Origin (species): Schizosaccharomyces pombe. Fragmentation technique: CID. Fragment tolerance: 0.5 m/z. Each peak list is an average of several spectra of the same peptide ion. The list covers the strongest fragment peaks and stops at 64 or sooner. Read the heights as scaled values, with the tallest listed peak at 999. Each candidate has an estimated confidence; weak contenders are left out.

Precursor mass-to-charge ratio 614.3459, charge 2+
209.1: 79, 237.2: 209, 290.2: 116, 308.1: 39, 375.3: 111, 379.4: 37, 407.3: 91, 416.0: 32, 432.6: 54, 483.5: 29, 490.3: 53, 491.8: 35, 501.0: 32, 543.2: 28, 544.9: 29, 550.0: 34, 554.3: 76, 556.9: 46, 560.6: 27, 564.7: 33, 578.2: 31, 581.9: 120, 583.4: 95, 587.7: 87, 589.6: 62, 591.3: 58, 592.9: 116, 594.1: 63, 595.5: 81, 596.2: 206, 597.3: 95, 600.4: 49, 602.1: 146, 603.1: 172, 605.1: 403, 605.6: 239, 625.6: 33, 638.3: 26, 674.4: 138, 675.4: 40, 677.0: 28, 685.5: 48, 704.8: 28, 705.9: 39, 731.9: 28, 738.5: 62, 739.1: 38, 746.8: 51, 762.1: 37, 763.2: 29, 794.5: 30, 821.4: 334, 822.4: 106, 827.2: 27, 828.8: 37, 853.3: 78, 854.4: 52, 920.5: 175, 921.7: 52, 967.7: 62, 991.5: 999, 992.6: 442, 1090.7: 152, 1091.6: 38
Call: HVAVFALDSLR
Confidence: 99%
Modifications: none | Share of listed intensity explained: 62% | Source protein: ADP-ribosylation factor guanine nucleotide-exchange factor sec72 (sec72, Q9P7V5) | Protein positions: 1233-1243 | Species: Schizosaccharomyces pombe
Interpreted peaks: y9 991.5, y9 13C 992.6, precursor-H2O++ 605.1, y7 821.4, b2 237.2, y8 920.5, y5 603.1, y10 1090.7, y6 674.4, b3-H2O 290.2, y3 375.3, y7 13C 822.4, b4 407.3, a2 209.1, b8 853.3, b5 554.3, b7 738.5, y4 490.3, b8 13C 854.4, y6 13C 675.4, b3 308.1, y10 13C 1091.6